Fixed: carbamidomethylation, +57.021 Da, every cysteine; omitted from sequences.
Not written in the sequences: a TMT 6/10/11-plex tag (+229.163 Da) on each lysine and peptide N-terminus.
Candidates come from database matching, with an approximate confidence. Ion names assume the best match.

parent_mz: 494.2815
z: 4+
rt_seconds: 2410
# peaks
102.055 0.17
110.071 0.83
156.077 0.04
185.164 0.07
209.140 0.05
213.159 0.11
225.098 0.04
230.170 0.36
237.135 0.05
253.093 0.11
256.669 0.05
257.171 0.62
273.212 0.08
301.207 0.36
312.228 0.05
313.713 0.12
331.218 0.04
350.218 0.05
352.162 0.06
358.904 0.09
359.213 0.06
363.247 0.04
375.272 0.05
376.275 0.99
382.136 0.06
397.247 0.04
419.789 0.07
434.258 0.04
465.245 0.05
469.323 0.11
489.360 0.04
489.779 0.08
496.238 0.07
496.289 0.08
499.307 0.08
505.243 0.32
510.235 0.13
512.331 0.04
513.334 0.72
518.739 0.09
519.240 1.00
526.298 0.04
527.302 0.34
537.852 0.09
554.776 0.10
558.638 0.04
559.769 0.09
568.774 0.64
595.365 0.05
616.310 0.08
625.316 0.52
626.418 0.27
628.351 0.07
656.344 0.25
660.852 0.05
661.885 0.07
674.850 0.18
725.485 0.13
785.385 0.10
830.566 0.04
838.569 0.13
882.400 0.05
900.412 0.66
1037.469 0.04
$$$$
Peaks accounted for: immonium E (102.06) | immonium H (110.07) | internal VL-CO (185.16) | internal HV-CO (209.14) | internal VL (213.16) | internal DH-CO (225.10) | intact tag (230.17) | internal HV (237.14) | internal DH (253.09) | y2^2+ (257.17) | a1 (273.21) | b1 (301.21) | internal VLV (312.23) | y3^2+ (313.71) | internal HVL (350.22) | internal DHV (352.16) | y7^3+ (358.90) | y4^2+ (363.25) | y1 (376.28) | internal EDH (382.14) | y8^3+ (397.25) | y5^2+ (419.79) | internal DHVL (465.25) | y6^2+ (469.32) | p-H2O^4+ (489.78) | a3 (499.31) | b7-H2O^2+ (510.24) | y2 (513.33) | b7^2+ (519.24) | b3 (527.30) | y7^2+ (537.85) | y12^3+ (558.64) | b8-H2O^2+ (559.77) | b8^2+ (568.77) | y8^2+ (595.37) | b9-H2O^2+ (616.31) | b9^2+ (625.32) | y3 (626.42) | a4 (628.35) | b4 (656.34) | b10^2+ (674.85) | y4 (725.49) | b5 (785.39) | y5 (838.57) | b6-H2O (882.40) | b6 (900.41) | b7 (1037.47)
Assignment: APEEEDHVLVLHK
ID confidence: 0.99
Modifications: only the fixed ones; Molecular formula: C83[13C]8H146N20[15N]2O26; Matched intensity: 89%; Bond coverage: 11 of 12; Protein: Protein disulfide-isomerase (P4HB, A0ABI7YP54); Position in protein: 21-33; Protein's organism: Felis catus; Peptide ends: one end was not made by the enzyme

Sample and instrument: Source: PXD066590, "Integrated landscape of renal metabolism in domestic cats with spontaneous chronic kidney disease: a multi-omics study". Species of origin: Felis catus. Sample details: material: kidney medulla. The proteins underwent trypsin digestion. The experiment used Orbitrap Fusion Lumos as its mass spectrometer.